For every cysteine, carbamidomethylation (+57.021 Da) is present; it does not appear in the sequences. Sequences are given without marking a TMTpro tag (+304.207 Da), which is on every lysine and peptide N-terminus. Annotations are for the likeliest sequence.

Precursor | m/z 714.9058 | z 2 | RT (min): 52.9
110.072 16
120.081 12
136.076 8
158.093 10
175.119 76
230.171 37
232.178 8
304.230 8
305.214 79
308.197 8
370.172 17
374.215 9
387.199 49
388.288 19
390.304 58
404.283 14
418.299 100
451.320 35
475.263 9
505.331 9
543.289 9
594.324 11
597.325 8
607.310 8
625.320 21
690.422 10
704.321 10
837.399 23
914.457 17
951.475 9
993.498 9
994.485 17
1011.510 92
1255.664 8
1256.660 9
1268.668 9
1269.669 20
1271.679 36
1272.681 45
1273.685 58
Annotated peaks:
175.119 → y1
387.199 → y3
704.321 → y6
914.457 → y8
1011.510 → y9
418.299 → b1
158.093 → y1-NH3
370.172 → y3-NH3
993.498 → y9-H2O
994.485 → y9-NH3
390.304 → a1
308.197 → internal-PPL
625.320 → internal-PPLSTE
305.214 → tag ion
Candidate peptides:
1) LPPLSTEPDR | 99%
Formula: C57[13C]7H106N14[15N]2O20; Monoisotopic mass: 1427.7945 Da; Error: +1.8 ppm; Matched intensity: 56%; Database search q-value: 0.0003; Measured neutral mass: 1427.797 Da; Order not shown by the fragments: P3-L4, S5-E7, P8-D9

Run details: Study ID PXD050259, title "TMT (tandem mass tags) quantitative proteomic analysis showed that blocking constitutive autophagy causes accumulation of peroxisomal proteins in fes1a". Organism: Arabidopsis thaliana. Sample details: material: seedlings; medium: MS solid medium. Proteins were subjected to digestion with trypsin. Fragmentation by HCD; spectra measured on Q Exactive HF.